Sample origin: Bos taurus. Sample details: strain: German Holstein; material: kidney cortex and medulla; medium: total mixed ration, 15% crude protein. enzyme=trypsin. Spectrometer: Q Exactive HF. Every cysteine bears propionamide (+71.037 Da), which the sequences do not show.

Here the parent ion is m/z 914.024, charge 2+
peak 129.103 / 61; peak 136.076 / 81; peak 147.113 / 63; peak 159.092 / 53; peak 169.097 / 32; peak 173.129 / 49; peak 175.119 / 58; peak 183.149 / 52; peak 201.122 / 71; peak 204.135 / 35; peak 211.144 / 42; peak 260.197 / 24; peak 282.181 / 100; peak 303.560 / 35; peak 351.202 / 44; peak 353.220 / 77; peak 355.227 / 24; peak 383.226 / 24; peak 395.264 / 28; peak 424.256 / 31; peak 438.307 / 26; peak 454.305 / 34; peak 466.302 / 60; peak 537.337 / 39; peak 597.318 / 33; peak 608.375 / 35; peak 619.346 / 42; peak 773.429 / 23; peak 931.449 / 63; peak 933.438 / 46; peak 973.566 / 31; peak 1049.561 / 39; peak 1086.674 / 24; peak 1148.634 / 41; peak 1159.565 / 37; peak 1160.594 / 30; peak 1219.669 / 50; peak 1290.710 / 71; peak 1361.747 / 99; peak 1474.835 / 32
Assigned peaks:
* 147.11 = y1 +K
* 204.14 = y2 +G
* 351.20 = y3 +F
* 1049.56 = y9
* 1148.63 = y10 +V
* 1219.67 = y11 +A
* 1290.71 = y12 +A
* 1361.75 = y13 +A
* 1474.84 = y14 +I
* 773.43 = y15^2+ +A
* 169.10 = b2 +AP
* 282.18 = b3 +L
* 353.22 = b4 +A
* 466.30 = b5 +I
* 537.34 = b6 +A
* 608.38 = b7 +A
* 129.10 = y1-H2O
* 438.31 = a5
* 183.15 = int. PL-CO
* 211.14 = int. PL
* 395.26 = int. PLAI
Call: APLAIAAAVEQALKEFGK, 99%
Mods: none; Molecular formula: C84H139N21O24; Calculated mass: 1826.0302 Da; Share of listed intensity explained: 57%; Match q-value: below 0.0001; Protein: Peroxisomal 2,4-dienoyl-CoA reductase [(3E)-enoyl-CoA-producing] (DECR2, Q3ZBW6); Location: 89-106; Species: Bos taurus; Measured neutral mass: 1826.033 Da; Order not shown by the fragments: A1-P2, E10-E15